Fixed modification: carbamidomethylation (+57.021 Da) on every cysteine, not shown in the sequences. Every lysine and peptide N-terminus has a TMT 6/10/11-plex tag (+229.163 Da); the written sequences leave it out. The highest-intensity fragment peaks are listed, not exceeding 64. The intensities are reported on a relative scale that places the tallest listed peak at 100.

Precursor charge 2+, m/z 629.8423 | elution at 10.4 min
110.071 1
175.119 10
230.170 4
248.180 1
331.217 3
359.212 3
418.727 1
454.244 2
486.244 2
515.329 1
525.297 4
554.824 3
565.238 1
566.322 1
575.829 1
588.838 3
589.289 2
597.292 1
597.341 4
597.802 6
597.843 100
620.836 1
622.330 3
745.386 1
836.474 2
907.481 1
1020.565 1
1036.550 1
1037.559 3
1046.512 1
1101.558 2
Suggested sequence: EM(+15.99)HTGVAIR
Estimated probability: 0.90
Modified residues: oxidation on M2 | Elemental formula: C50[13C]4H92N15[15N]O16S | Precursor mass error: -0.2 ppm | Matched intensity: 75% | Bonds covered: 4 of 8 | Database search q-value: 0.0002 | Measured neutral mass: 1257.670 Da | Order not fixed by the main ion series: M2-T4, G5-A7
Peak identities:
imm. H 110.071
y1 175.119
cleaved tag 230.170
a1 331.217
b1 359.212
b7^2+ 486.244
y5 515.329
p-CH4SO^2+ 597.843
p-H2O^2+ 620.836
y8-CH4SO 836.474
b7-CH4SO 907.481
b8-CH4SO 1020.565

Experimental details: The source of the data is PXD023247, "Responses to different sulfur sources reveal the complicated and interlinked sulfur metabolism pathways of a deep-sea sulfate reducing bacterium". Derived from Oceanidesulfovibrio marinus. Recorded for this sample: run type: fraction series; strain: CS1; material: cells. Digestion enzyme: trypsin. Spectra were acquired by HCD fragmentation; the instrument was Q Exactive Plus.